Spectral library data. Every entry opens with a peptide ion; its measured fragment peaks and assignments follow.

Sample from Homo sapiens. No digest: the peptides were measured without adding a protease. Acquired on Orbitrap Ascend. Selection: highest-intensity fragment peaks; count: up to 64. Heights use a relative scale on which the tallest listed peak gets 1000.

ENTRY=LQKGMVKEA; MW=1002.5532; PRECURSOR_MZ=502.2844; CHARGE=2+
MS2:
110.07,32; 112.05,15; 129.10,176
131.12,52; 135.04,14; 166.05,37
179.61,13; 183.08,16; 197.13,16
201.09,155 y2-H2O; 208.10,19; 211.18,14
213.54,12; 225.12,84 b2-NH3; 228.17,16
240.14,43; 242.15,122 b2; 253.09,20
346.68,19; 347.19,77 y3; 381.71,67 y7++
390.70,16; 392.71,18; 416.23,44 int KGMV
431.24,18; 437.23,44 y8-NH3++; 440.24,22
445.74,26 y8++; 446.26,21 y4; 457.71,37
466.77,22; 484.77,69; 493.28,23 p-H2O++
493.91,17; 527.27,24; 544.33,49
545.27,32; 572.29,21; 634.32,141 y6
651.32,23; 655.36,59; 657.38,58 b6
673.37,62; 752.37,36; 762.42,443 y7
785.47,51 b7; 839.40,44; 872.45,120
890.48,31 y8; 896.50,49 b8-H2O; 897.40,82
914.51,111 b8; 1003.57,1000 p
How sure: near certain